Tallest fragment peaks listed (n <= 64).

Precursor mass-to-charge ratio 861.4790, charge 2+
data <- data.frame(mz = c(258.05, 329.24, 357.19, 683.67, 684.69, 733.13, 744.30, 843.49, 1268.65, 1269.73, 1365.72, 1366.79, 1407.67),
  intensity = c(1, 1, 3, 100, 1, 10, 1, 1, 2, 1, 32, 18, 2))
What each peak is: 1268.65 -> y12; 1365.72 -> y13; 683.67 -> y13²⁺; 733.13 -> y14²⁺; 258.05 -> b3; 357.19 -> b4; 1407.67 -> b14; 1269.73 -> y12 isotope; 1366.79 -> y13 isotope
Proposed peptide: TGVVPPADIDVIMVAPK (fairly high, 90%)
PTMs: none
Molecular formula: C78H132N18O23S
Monoisotopic mass: 1720.9433 Da
Bond coverage: 4 of 16
Protein match: Ketol-acid reductoisomerase (ilvC, A0A0P0FK32)
Observed mass: 1720.943 Da
Residues whose order the peaks leave open: T1-V3, P6-V14, A15-K17

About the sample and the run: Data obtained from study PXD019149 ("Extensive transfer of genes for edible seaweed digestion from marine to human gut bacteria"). organism=Bacteroides thetaiotaomicron. Sample details: strain: 3731. Digested with trypsin. Acquisition was done on LTQ Orbitrap Classic. Fragment masses are of low resolution, good to about 0.5 m/z.